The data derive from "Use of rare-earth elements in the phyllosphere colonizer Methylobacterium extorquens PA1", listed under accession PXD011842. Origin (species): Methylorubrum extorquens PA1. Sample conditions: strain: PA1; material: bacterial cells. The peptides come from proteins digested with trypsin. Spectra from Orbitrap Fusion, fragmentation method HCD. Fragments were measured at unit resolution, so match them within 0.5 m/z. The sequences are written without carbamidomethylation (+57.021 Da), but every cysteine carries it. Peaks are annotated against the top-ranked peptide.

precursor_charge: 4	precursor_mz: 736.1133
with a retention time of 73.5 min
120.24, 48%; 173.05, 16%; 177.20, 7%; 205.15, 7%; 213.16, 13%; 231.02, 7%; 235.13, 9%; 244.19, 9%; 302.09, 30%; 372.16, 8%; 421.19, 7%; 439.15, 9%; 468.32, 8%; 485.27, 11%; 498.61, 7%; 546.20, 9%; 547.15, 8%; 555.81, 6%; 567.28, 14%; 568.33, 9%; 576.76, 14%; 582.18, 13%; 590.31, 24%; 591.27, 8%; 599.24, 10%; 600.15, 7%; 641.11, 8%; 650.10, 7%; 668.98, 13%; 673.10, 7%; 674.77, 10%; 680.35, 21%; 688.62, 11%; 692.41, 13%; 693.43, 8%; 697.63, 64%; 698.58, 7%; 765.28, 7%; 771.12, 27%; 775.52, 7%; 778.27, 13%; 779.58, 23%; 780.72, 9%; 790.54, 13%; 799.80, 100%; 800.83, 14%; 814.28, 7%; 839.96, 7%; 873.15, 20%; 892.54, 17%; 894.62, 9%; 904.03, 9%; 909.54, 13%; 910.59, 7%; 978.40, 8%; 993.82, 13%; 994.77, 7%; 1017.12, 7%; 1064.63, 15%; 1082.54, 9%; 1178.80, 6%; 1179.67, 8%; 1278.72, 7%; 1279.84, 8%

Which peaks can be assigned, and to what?
205.15 y2 +DA; 302.09 y3 +P; 439.15 y4 +H; 567.28 y5 +K; 680.35 y6 +L; 779.58 y7 +V; 892.54 y8 +L; 1064.63 y10 +AT; 1178.80 y11 +N; 1279.84 y12 +T; 668.98 y13++ +G; 697.63 y14++ +G; 771.12 y15++ +F; 799.80 y16++ +G; 873.15 y17++ +F; 173.05 b2 +DG; 244.19 b3 +A; 372.16 b4 +Q; 485.27 b5 +L; 778.27 b8 +GHV; 909.54 b9 +M; 555.81 b11++ +SN; 599.24 b12++ +S; 421.19 y4-H2O; 688.62 y14-H2O++; 790.54 y16-H2O++; 978.40 b10-H2O; 692.41 b14-H2O++; 590.31 y11++ or b12-H2O++; 120.24 Imm-F; 780.72 y7 iso1; 910.59 b9 iso1

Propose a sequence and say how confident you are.
DGAQLGHVMSNSFGFGGTNATLVLKHPDA
Est. probability: 0.99

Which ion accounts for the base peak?
m/z 799.80 is labelled y16++, which refers to the last 16 residues (GFGGTNATLVLKHPDA), charge 2+.

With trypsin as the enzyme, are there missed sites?
1, on the C-terminal side of K25.

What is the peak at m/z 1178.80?
That peak, m/z 1178.80, is y11: the last 11 residues (NATLVLKHPDA), charge 1+.